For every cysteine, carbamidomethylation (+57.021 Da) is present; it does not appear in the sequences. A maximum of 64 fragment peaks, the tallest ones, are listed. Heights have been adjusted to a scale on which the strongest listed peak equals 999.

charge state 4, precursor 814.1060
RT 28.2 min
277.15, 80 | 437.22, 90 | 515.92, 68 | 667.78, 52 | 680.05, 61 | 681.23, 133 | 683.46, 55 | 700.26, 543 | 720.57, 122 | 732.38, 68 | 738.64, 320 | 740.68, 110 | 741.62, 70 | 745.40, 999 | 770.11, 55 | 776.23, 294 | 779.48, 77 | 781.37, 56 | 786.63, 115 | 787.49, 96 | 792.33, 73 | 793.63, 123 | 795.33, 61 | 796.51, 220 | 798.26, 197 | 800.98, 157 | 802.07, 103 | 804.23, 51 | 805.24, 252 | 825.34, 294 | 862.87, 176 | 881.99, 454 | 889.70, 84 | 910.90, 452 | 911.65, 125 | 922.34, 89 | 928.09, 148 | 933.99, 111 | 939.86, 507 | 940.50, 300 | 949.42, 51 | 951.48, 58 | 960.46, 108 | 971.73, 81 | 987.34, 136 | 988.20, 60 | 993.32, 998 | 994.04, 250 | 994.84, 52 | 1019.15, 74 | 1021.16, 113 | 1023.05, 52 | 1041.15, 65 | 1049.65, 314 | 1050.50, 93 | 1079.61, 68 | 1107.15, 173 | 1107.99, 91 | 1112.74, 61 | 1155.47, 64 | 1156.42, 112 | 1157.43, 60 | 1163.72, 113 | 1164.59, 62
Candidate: FECSSGLM(ox)LDGPTEIHCSADGNWSGEKPR
Certainty: very strong, 99%
Could also be: nothing close
Formula: C135H205N39O49S3; Precursor error: +1.2 ppm; Bond coverage: 13 of 28; Protein: Complement factor H (CFH, F7E3H8); Position in protein: 184-212; Protein's organism: Equus caballus
Peak identities:
  515.92 y9^2
  800.98 y14^2
  922.34 y16^2
  1021.16 y18^2
  681.23 y18^3
  1049.65 y19^2
  700.26 y19^3
  1107.15 y20^2
  738.64 y20^3
  1163.72 y21^2
  776.23 y21^3
  825.34 y22^3
  862.87 y23^3
  881.99 y24^3
  910.90 y25^3
  939.86 y26^3
  993.32 y27^3
  277.15 b2
  437.22 b3
  781.37 b7
  1156.42 b10
  1112.74 b20^2
  1157.43 b10 iso1

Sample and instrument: Sampled organism(s): Equus caballus. Proteolysis was carried out with trypsin. MS instrument: Orbitrap Fusion. Low-resolution MS/MS; allow 0.5 m/z on fragment masses.